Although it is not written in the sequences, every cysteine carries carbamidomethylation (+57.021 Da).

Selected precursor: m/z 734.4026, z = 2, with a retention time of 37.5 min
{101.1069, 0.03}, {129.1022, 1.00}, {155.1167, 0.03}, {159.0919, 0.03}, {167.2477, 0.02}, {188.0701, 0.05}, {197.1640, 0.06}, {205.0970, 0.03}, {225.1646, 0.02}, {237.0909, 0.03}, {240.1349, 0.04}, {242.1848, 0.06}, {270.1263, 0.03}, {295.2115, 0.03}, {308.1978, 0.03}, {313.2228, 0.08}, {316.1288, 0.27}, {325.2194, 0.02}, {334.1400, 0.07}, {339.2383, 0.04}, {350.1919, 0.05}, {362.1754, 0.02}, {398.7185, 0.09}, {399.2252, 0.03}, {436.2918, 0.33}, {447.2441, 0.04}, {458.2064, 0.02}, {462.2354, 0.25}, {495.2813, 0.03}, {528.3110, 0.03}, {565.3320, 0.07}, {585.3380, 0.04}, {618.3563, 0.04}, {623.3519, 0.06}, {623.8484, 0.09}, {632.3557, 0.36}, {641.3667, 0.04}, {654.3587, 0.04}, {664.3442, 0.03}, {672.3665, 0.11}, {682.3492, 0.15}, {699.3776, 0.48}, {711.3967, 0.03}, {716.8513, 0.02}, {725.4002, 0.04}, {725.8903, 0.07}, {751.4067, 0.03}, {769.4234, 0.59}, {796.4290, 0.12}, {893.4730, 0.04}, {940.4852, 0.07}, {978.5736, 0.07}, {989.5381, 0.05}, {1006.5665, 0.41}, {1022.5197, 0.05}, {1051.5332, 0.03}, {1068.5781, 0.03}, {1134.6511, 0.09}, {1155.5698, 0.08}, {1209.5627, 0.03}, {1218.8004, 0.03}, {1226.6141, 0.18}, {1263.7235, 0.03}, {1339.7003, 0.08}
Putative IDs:
1. KLASQGNPPLKEW (prob. 99%)
PTMs: none
Calculated mass: 1466.7882 Da
Share of listed intensity explained: 73%
Source protein: Peroxisomal bifunctional enzyme (EHHADH, Q08426)
Position in protein: 700-712
Species: Homo sapiens
Labelled peaks:
{101.1069, 0.03} "a(1)", {129.1022, 1.00} "unassigned", {155.1167, 0.03} "unassigned", {159.0919, 0.03} "immonium W", {167.2477, 0.02} "unassigned", {188.0701, 0.05} "unassigned", {197.1640, 0.06} "unassigned", {205.0970, 0.03} "y(1)", {225.1646, 0.02} "unassigned", {237.0909, 0.03} "unassigned", {240.1349, 0.04} "unassigned", {242.1848, 0.06} "b(2)", {270.1263, 0.03} "unassigned", {295.2115, 0.03} "b(3)-H2O", {308.1978, 0.03} "int. PPL", {313.2228, 0.08} "b(3)", {316.1288, 0.27} "y(2)-H2O", {325.2194, 0.02} "unassigned", {334.1400, 0.07} "y(2)", {339.2383, 0.04} "int. PLK", {350.1919, 0.05} "b(7) 2+", {362.1754, 0.02} "unassigned", {398.7185, 0.09} "b(8) 2+", {399.2252, 0.03} "unassigned", {436.2918, 0.33} "int. PPLK", {447.2441, 0.04} "b(9) 2+", {458.2064, 0.02} "unassigned", {462.2354, 0.25} "y(3)", {495.2813, 0.03} "unassigned", {528.3110, 0.03} "b(5)", {565.3320, 0.07} "int. PPLKE", {585.3380, 0.04} "b(6)", {618.3563, 0.04} "unassigned", {623.3519, 0.06} "b(12)-H2O 2+", {623.8484, 0.09} "b(12)-NH3 2+", {632.3557, 0.36} "b(12) 2+", {641.3667, 0.04} "unassigned", {654.3587, 0.04} "y(5)-H2O", {664.3442, 0.03} "unassigned", {672.3665, 0.11} "y(5)", {682.3492, 0.15} "b(7)-NH3", {699.3776, 0.48} "b(7)", {711.3967, 0.03} "unassigned", {716.8513, 0.02} "unassigned", {725.4002, 0.04} "prec-H2O 2+", {725.8903, 0.07} "prec-NH3 2+", {751.4067, 0.03} "y(6)-H2O", {769.4234, 0.59} "y(6)", {796.4290, 0.12} "b(8)", {893.4730, 0.04} "b(9)", {940.4852, 0.07} "y(8)", {978.5736, 0.07} "a(10)", {989.5381, 0.05} "b(10)-NH3", {1006.5665, 0.41} "b(10)", {1022.5197, 0.05} "unassigned", {1051.5332, 0.03} "unassigned", {1068.5781, 0.03} "unassigned", {1134.6511, 0.09} "b(11)", {1155.5698, 0.08} "y(10)", {1209.5627, 0.03} "unassigned", {1218.8004, 0.03} "unassigned", {1226.6141, 0.18} "y(11)", {1263.7235, 0.03} "unassigned", {1339.7003, 0.08} "y(12)"

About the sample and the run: The sample was prepared from Homo sapiens. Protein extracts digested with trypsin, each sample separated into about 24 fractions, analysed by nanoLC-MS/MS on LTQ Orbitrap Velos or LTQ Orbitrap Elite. Acquired with HCD fragmentation.